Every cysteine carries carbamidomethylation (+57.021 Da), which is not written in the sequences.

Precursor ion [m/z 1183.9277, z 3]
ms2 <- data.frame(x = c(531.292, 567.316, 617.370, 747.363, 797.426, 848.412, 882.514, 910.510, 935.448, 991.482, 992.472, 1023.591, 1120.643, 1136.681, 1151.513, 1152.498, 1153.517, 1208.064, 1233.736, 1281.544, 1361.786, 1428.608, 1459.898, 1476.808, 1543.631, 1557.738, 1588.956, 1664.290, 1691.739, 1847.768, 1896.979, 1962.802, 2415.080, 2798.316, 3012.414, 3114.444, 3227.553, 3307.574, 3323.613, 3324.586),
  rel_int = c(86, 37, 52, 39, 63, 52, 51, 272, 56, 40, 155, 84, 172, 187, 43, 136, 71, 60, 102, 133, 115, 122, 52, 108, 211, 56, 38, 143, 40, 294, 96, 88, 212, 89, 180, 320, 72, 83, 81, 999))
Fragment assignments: y4 (531.29), y6 +TN[Deamidated] (747.36), y7 +T (848.41), y8 +S (935.45), y9 +G (992.47), y10 +C (1152.50), y11 +E (1281.54), y12 +F (1428.61), y13 +D (1543.63), y17 (1962.80), y26 (3012.41), y29 +PIT (3323.61), b9 (1023.59), b10 +I (1136.68), b11 +P (1233.74), b11^2 (617.37), b13 +LL (1459.90)
Top candidate: LIPITSQNRIPLLQNGTFDFECGSTTN[Deamidated]NLER (45%); alternatively LLPITSQNRIPLLQNGTFDFECGSTTN[Deamidated]NLER (45%)

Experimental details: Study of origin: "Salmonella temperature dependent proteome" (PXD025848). The origin of the sample is Salmonella enterica subsp. enterica serovar Typhimurium str. 14028S. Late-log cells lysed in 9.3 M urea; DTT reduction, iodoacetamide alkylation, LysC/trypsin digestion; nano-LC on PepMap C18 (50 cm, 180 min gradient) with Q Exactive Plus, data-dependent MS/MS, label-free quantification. Sample conditions: strain: 14028s (NCTC 12023); genotype: wild type; material: whole cell lysate; treatment: growth temperature 20 °C; medium: LB medium. Protease used: trypsin.